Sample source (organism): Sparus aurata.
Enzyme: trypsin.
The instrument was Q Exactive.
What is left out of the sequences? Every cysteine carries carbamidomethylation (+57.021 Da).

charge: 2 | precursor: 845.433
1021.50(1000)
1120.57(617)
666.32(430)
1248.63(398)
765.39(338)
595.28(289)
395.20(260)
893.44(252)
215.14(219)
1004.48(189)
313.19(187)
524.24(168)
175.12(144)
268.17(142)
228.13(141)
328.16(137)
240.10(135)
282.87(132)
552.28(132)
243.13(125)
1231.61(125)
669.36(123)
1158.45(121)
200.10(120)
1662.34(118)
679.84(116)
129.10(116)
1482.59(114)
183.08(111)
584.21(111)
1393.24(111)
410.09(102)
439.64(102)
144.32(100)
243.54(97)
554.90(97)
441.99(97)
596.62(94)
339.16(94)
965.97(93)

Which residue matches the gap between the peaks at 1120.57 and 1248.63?
For a gap of 128.06, the match is glutamine (Q), with residue mass 128.06.

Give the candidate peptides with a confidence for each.
ELAQQVQQVAAEYGR, 99%

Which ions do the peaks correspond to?
175.12 -> y1, 200.10 -> int(AQ), 215.14 -> a2, 228.13 -> int(QV), 243.13 -> b2, 313.19 -> int(LAQ), 328.16 -> int(AQQ), 395.20 -> y3, 524.24 -> y4, 552.28 -> b5-H2O, 595.28 -> y5, 666.32 -> y6, 679.84 -> y12-H2O 2+, 765.39 -> y7, 893.44 -> y8, 1004.48 -> y9-NH3, 1021.50 -> y9, 1120.57 -> y10, 1231.61 -> y11-NH3, 1248.63 -> y11

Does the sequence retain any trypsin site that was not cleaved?
None.